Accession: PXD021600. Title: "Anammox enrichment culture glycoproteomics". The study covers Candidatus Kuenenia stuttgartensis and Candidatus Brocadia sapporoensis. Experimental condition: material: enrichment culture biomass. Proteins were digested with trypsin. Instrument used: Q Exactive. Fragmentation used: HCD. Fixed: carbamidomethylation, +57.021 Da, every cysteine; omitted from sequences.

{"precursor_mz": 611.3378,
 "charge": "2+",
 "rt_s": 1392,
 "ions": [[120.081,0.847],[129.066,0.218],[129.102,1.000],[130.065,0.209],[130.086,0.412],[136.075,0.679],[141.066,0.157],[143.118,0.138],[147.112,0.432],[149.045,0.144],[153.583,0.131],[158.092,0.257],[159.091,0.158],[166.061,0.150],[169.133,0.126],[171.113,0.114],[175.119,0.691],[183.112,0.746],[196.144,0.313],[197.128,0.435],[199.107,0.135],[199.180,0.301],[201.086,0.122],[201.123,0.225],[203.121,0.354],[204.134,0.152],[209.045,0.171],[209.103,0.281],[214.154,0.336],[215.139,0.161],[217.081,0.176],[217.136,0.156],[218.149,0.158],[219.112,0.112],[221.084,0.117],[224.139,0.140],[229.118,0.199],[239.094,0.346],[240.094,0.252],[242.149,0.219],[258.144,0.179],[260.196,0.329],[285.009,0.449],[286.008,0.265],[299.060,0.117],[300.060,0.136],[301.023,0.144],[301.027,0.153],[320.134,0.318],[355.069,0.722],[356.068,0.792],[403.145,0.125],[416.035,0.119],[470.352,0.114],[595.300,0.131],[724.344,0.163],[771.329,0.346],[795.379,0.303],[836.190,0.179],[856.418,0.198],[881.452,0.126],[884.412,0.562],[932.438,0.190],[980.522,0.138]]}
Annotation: 147.11 y1 +K; 260.20 y2 +I; 881.45 y8; 980.52 y9 +V; 242.15 b2 +QL; 129.10 y1-18; 130.09 y1-17; 224.14 b2-18; 214.15 a2; 120.08 imm(F)
What it could be:
* QLVGQFSAMIK [0.90]
Error: +1.9 ppm
Taxon: Kuenenia stuttgartiensis
Precursor neutral mass: 1220.661 Da
Residues whose order the peaks leave open: Q1-L2, G4-M9